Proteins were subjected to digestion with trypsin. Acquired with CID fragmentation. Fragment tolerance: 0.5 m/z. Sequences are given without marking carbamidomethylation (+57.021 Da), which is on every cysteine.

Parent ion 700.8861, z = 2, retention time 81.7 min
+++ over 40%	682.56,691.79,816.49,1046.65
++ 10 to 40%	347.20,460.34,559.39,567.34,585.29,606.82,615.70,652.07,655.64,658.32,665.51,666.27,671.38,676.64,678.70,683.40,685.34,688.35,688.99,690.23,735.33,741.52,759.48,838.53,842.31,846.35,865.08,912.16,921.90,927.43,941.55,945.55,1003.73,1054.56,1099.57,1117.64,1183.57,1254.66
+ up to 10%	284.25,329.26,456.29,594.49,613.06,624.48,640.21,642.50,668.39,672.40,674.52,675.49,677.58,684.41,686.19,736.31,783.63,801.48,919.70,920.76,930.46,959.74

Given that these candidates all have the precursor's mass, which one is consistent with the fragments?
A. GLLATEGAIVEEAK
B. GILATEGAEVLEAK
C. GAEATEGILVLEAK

B fits best.

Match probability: 99%
Marked peaks: 284.25 = b3+ | 329.26 = y3-H2O+ | 347.20 = y3+ | 456.29 = b5+ | 460.34 = y4+ | 559.39 = y5+ | 567.34 = b6-H2O+ | 585.29 = b6+ | 642.50 = b7+ | 671.38 = y6-NH3+ | 688.35 = y6+ | 691.79 = precursor-H2O++ | 759.48 = y7+ | 816.49 = y8+ | 941.55 = b10+ | 945.55 = y9+ | 1046.65 = y10+ | 1054.56 = b11+ | 1099.57 = y11-H2O+ | 1117.64 = y11+ | 1183.57 = b12+ | 1254.66 = b13+